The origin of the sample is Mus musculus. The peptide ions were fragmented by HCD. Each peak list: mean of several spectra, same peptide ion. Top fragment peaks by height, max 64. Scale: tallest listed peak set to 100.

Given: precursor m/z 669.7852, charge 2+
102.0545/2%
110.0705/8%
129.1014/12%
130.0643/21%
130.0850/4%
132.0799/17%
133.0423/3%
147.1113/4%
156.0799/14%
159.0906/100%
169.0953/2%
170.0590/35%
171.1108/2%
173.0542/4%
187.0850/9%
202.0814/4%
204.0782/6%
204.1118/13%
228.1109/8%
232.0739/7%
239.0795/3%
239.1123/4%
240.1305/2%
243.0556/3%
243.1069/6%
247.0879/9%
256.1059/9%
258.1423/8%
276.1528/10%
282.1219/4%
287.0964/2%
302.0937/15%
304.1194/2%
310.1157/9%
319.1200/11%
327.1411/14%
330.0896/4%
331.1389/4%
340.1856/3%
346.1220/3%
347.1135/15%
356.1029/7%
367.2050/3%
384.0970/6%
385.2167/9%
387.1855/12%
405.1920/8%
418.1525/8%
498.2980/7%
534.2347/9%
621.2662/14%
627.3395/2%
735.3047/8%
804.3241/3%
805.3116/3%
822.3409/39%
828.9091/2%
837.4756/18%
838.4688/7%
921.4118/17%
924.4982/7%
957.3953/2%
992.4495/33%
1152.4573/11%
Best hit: WC[Carbamidomethyl]AVSNSEEEK
Confidence: confident
Not ruled out: none
Modifications: carbamidomethylation on C2
Formula: C55H83N15O22S
What each peak is: 102.0545: immonium E; 129.1014: y1-H2O; 130.0850: y1-NH3; 133.0423: immonium C(cam); 147.1113: y1; 159.0906: immonium W; 171.1108: int AV; 202.0814: int SN; 204.0782: int C[Carbamidomethyl]A-CO; 232.0739: int C[Carbamidomethyl]A; 258.1423: y2-H2O; 276.1528: y2; 319.1200: a2; 331.1389: int C[Carbamidomethyl]AV; 346.1220: int SEE; 347.1135: b2; 387.1855: y3-H2O; 405.1920: y3; 418.1525: b3; 534.2347: y4; 621.2662: y5; 735.3047: y6; 804.3241: y7-H2O; 805.3116: b7; 822.3409: y7; 921.4118: y8; 992.4495: y9; 1152.4573: y10